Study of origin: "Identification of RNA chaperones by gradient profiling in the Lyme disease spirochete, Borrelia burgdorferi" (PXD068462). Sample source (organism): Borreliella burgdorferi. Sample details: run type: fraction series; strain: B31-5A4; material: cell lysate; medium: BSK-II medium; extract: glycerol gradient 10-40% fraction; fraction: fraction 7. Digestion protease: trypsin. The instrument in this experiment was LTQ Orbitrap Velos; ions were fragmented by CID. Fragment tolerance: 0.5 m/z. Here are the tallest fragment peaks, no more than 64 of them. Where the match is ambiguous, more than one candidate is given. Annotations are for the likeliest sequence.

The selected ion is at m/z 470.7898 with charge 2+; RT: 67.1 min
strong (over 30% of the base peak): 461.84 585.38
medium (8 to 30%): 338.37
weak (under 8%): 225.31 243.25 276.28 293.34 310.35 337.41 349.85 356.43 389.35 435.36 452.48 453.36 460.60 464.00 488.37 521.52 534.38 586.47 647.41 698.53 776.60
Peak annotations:
- p-18^2, 461.84
- y5, 585.38
- b3-18, 338.37
- y5^2, 293.34
- y6^2, 349.85
- y6, 698.53
- b6-18, 647.41
- y3, 389.35
- y4, 488.37
- b5-18, 534.38
- y2, 276.28
- b4, 453.36
- y5 iso1, 586.47
- b4-18, 435.36
- b2, 243.25
Proposed sequence: ELLPVLEK
Reliability: firm, 99%
Formula: C44H77N9O13; Matched intensity: 92%; Protein: Chaperonin GroEL (groEL, P0C923); Measured neutral mass: 939.565 Da